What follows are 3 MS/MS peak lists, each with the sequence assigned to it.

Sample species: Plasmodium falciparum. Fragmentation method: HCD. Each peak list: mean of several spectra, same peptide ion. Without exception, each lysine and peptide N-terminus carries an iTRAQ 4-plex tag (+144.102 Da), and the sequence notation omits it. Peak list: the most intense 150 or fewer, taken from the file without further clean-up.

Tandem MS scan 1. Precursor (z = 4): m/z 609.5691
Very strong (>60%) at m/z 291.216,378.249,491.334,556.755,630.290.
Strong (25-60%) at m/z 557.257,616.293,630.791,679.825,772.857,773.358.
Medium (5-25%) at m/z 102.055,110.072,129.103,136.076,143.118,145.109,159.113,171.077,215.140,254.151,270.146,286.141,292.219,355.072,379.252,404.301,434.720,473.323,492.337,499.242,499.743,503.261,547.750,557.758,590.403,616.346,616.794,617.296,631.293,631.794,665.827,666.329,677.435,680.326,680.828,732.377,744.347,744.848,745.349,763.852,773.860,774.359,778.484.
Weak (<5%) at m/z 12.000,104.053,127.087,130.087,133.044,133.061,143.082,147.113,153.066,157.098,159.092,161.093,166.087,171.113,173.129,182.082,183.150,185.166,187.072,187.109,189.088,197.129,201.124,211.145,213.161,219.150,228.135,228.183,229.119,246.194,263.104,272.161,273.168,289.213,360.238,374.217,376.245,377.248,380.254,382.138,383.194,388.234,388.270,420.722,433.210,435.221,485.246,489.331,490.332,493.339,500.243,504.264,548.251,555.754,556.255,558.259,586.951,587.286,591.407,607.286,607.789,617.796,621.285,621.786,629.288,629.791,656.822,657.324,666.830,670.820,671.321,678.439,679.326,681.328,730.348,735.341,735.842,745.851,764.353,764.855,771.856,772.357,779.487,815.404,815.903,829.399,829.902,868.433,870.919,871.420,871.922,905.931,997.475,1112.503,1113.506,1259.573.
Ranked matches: {"GATEIDHEDFVEGITSVLSK": "99%"}
Chemical formula: C101[13C]6H171N25[15N]2O37 | Residues whose order the peaks leave open: G1-A2, D6-H7
Peak identities: 291.22 y1, 378.25 y2, 491.33 y3, 590.40 y4, 677.44 y5, 778.48 y6, 273.17 b2, 374.22 b3, 503.26 b4, 616.35 b5, 868.43 b7, 434.72 b7^2, 997.48 b8, 499.24 b8^2, 1112.50 b9, 556.76 b9^2, 1259.57 b10, 630.29 b10^2, 679.83 b11^2, 744.35 b12^2, 772.86 b13^2, 829.40 b14^2, 360.24 y2-H2O, 473.32 y3-H2O, 485.25 b4-H2O, 547.75 b9-H2O^2, 621.29 b10-H2O^2, 670.82 b11-H2O^2, 735.34 b12-H2O^2, 763.85 b13-H2O^2, 870.92 b15-H2O^2, 143.12 int GI-CO, 159.11 int SV-CO, 161.09 int TS-CO, 171.08 int TS-H2O, 171.11 int GI, 173.13 int LS-CO, 185.17 int VL-CO, 187.07 int EG, 187.11 int SV, 189.09 int TS, 197.13 int IT-H2O, 201.12 int LS, 213.16 int VL, 215.14 int IT, 229.12 int ID, 254.15 int GIT-H2O, 263.10 int DF, 272.16 int GIT, 286.14 int VEG, 382.14 int DHE, 433.21 int FVEG, 102.06 E immonium, 110.07 H immonium, 145.11 tag ion, 292.22 y1 13C, 379.25 y2 13C, 380.25 y2 13C2, 435.22 b7^2 13C, 492.34 y3 13C, 493.34 y3 13C2, 499.74 b8^2 13C, 500.24 b8^2 13C2, 504.26 b4 13C, 548.25 b9-H2O^2 13C, 557.26 b9^2 13C, 557.76 b9^2 13C2, 558.26 b9^2 13C3, 591.41 y4 13C, 621.79 b10-H2O^2 13C, 630.79 b10^2 13C, 631.29 b10^2 13C2, 631.79 b10^2 13C3, 671.32 b11-H2O^2 13C, 678.44 y5 13C, 680.33 b11^2 13C, 680.83 b11^2 13C2, 681.33 b11^2 13C3, 735.84 b12-H2O^2 13C, 744.85 b12^2 13C, 745.35 b12^2 13C2, 745.85 b12^2 13C3, 764.35 b13-H2O^2 13C, 764.86 b13-H2O^2 13C2, 773.36 b13^2 13C, 773.86 b13^2 13C2, 774.36 b13^2 13C3, 779.49 y6 13C, 829.90 b14^2 13C, 871.42 b15-H2O^2 13C, 871.92 b15-H2O^2 13C2, 1113.51 b9 13C

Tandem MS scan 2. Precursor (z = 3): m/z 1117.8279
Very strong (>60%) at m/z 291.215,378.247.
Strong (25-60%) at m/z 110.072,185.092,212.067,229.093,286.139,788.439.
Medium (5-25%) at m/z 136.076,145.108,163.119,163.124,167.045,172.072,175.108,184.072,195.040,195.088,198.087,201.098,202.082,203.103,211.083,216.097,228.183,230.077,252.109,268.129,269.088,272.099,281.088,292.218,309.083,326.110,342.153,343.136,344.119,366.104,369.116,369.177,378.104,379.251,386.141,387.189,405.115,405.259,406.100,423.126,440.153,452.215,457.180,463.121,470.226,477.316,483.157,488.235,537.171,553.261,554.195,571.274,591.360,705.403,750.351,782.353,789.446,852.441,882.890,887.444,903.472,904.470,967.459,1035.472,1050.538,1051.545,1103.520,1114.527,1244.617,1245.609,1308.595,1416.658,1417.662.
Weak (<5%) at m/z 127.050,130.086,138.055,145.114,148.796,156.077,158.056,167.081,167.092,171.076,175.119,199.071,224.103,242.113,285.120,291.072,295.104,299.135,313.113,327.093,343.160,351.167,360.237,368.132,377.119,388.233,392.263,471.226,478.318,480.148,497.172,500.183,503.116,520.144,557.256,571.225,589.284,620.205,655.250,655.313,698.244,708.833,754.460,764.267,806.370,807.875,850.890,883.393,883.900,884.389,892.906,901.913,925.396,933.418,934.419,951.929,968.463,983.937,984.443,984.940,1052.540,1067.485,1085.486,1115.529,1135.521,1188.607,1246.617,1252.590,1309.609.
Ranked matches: {"GGNNNNTTTTTTTTSNM[Oxidation]GDGHFDM[Oxidation]NNVSK": "90%"}
Chemical formula: C126[13C]6H211N41[15N]2O55S2 | Residues whose order the peaks leave open: G1-D19, G20-H21
Peak identities: 291.22 y1, 378.25 y2, 477.32 y3, 591.36 y4, 705.40 y5, 852.44 y6, 967.46 y7, 1114.53 y8, 1308.60 y10, 360.24 y2-H2O, 788.44 y6-CH4SO, 903.47 y7-CH4SO, 1050.54 y8-CH4SO, 1244.62 y10-CH4SO, 1416.66 y12-CH4SO, 230.08 int GDG, 342.15 int GHF, 343.14 int NNN, 377.12 int DM[Oxidation]N, 457.18 int NNNN, 110.07 H immonium, 145.11 tag ion, 292.22 y1 13C, 343.16 int GHF 13C, 379.25 y2 13C, 478.32 y3 13C, 789.45 y6-CH4SO 13C, 904.47 y7-CH4SO 13C, 968.46 y7 13C, 1051.55 y8-CH4SO 13C, 1052.54 y8-CH4SO 13C2, 1115.53 y8 13C, 1245.61 y10-CH4SO 13C, 1246.62 y10-CH4SO 13C2, 1309.61 y10 13C, 1417.66 y12-CH4SO 13C

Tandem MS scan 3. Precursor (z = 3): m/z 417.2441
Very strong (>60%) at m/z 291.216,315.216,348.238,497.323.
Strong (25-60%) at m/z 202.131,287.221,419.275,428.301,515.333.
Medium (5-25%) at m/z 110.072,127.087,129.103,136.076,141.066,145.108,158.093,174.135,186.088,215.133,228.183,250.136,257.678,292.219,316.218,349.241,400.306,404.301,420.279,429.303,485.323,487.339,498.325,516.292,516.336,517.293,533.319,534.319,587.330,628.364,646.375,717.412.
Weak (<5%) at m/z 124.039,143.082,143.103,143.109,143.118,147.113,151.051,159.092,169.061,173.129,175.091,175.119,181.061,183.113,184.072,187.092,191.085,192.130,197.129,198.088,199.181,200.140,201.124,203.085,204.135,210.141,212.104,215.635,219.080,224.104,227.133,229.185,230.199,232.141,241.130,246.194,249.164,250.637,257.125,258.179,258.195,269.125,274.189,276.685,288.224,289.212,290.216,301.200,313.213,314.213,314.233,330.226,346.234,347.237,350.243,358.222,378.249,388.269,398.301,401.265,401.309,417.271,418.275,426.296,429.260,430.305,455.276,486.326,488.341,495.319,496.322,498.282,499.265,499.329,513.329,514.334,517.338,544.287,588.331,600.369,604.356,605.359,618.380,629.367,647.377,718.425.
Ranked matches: {"GLLSMANAGK": "99%"}
Chemical formula: C48[13C]6H96N14[15N]2O15S | Residues whose order the peaks leave open: none
Peak identities: 291.22 y1, 348.24 y2, 419.28 y3, 210.14 y3^2, 533.32 y4, 604.36 y5, 202.13 b1, 315.22 b2, 428.30 b3, 515.33 b4, 646.38 b5, 717.41 b6, 274.19 y1-NH3, 330.23 y2-H2O, 401.27 y3-H2O, 516.29 y4-NH3, 587.33 y5-NH3, 497.32 b4-H2O, 628.36 b5-H2O, 174.14 a1, 287.22 a2, 400.31 a3, 487.34 a4, 618.38 a5, 158.09 int AN-CO, 173.13 int LS-CO, 175.09 int MA-CO, 183.11 int LS-H2O, 186.09 int AN, 191.09 int SM-CO, 201.12 int LS, 203.09 int MA, 219.08 int SM, 257.13 int ANA, 314.21 int LLS, 145.11 tag ion, 187.09 int AN 13C, 288.22 a2 13C, 292.22 y1 13C, 316.22 b2 13C, 349.24 y2 13C, 350.24 y2 13C2, 401.31 a3 13C, 420.28 y3 13C, 429.30 b3 13C, 430.31 b3 13C2, 488.34 a4 13C, 498.33 b4-H2O 13C, 499.33 b4-H2O 13C2, 516.34 b4 13C, 517.29 y4-NH3 13C, 517.34 b4 13C2, 534.32 y4 13C, 588.33 y5-NH3 13C, 605.36 y5 13C, 629.37 b5-H2O 13C, 647.38 b5 13C, 718.43 b6 13C